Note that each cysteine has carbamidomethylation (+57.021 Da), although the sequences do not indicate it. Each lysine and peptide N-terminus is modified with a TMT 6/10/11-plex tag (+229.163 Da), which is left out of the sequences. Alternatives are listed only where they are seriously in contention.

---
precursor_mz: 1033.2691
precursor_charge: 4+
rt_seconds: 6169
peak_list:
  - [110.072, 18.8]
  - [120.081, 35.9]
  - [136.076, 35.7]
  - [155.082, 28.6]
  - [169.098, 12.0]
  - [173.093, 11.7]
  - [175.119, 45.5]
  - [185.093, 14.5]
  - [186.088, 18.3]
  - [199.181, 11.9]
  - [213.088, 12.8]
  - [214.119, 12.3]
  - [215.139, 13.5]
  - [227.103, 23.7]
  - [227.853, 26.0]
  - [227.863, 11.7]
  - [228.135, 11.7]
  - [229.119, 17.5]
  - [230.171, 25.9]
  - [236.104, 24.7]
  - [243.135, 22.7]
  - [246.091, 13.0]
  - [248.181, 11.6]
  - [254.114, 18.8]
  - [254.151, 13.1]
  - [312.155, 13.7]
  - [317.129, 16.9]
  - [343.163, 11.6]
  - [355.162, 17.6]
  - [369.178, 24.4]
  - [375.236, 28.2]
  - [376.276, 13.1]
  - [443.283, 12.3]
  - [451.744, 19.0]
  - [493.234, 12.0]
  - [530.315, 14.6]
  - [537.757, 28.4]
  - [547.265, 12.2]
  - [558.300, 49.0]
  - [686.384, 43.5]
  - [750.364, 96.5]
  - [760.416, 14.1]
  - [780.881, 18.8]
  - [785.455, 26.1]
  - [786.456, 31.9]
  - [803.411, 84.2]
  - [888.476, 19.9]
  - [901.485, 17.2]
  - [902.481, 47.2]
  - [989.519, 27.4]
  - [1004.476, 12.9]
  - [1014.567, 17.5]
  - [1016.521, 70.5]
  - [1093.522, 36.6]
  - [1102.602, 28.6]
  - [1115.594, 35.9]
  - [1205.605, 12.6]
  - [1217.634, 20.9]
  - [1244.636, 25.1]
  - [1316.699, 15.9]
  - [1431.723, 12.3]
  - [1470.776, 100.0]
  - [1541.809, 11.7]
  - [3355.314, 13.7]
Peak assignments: y1 175.12; y3 375.24; y6 686.38; y7 785.46; y13 1541.81; b5 750.36; b10 1205.61; int(DVP) 312.16; int(PSSA) 343.16; int(PEQ) 355.16; imm H 110.07; imm F 120.08; imm Y 136.08; tag ion 230.17
Putative peptide: GYQGDPSSALLELLDPEQNANFLDHYLDVPVDLSR
Match confidence: toss-up, 60%

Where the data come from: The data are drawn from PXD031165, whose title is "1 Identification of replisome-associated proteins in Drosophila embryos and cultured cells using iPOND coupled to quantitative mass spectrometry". Taxonomy: Drosophila melanogaster. Proteins were proteolysed with trypsin. MS/MS fragmentation: HCD.